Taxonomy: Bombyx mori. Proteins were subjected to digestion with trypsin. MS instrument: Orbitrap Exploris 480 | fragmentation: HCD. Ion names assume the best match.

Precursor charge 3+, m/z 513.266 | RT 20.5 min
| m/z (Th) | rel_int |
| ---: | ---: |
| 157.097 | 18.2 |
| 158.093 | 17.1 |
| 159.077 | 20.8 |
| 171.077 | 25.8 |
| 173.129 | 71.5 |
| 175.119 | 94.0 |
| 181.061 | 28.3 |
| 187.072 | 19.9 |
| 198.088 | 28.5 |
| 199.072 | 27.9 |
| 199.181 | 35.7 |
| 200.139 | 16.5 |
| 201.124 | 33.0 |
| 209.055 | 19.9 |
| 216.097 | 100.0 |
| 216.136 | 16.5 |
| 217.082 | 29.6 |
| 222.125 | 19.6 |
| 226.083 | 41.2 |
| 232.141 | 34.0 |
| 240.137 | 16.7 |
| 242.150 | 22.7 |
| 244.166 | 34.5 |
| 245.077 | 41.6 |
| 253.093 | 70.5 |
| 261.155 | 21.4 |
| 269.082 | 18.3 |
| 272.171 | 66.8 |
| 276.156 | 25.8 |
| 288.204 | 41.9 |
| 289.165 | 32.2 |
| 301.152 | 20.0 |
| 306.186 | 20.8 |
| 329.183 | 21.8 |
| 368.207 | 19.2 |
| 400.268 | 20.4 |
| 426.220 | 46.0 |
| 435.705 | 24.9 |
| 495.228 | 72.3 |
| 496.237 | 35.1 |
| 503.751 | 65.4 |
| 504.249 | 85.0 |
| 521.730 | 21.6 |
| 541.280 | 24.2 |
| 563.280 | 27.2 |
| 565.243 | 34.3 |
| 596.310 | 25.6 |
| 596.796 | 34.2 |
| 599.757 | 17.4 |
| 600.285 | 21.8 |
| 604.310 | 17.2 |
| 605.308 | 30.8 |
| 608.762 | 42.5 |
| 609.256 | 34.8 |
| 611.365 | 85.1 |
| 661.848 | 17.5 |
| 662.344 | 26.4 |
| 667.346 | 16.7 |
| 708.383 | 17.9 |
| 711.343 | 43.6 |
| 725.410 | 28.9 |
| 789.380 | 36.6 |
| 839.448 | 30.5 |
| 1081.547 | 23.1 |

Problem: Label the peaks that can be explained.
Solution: 198.088 b2-H2O+; 199.072 b2-NH3+; 216.097 b2+; 244.166 y2+; 306.186 y5++; 329.183 b3+; 368.207 int PNR; 400.268 y3+; 541.280 y9++; 596.796 y10-NH3++; 605.308 y10++; 611.365 y5+; 661.848 y11++; 662.344 y11++ isotope; 708.383 y6-NH3+; 725.410 y6+; 839.448 y7+; 1081.547 y9+

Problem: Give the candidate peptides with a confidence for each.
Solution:
  TNLQNQNNPNRPK [99%]

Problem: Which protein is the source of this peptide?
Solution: SMP-LTD domain-containing protein (A0A8R2M1X2), residues 307 to 319.

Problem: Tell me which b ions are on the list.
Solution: b2 and b3.